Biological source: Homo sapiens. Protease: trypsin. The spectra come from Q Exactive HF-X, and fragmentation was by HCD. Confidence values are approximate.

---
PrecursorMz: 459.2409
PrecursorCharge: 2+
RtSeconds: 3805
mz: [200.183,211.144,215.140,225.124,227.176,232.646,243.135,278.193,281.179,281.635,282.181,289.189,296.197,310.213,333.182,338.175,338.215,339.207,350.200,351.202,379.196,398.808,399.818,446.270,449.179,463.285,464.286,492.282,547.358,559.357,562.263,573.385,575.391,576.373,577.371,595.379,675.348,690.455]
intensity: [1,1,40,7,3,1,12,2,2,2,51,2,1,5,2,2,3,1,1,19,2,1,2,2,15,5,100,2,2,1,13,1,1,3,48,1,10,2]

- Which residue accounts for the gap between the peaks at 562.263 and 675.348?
  That is a gap of 113.085, so it matches leucine or isoleucine (L/I) (residue mass 113.084).

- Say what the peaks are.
  282.181 = y2 +MK(+4), 562.263 = y4 +S(ph)L, 281.635 = y4^2, 675.348 = y5 +I, 338.175 = y5^2, 243.135 = b2 +EI, 464.286 = y4-98, 232.646 = y4-98^2, 577.371 = y5-98, 289.189 = y5-98^2, 690.455 = y6-98, 225.124 = b2-18, 215.140 = a2, 227.176 = internal II

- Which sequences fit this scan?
  1. EIIS(ph)LMK(+4) - very likely, 95%

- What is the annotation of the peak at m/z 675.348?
  Assignment for m/z 675.348: y5, i.e. the last 5 residues (ISLMK), charge 1+.

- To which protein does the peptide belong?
  Receptor-interacting serine/threonine-protein kinase 1 (RIPK1, Q13546), residues 259 to 265.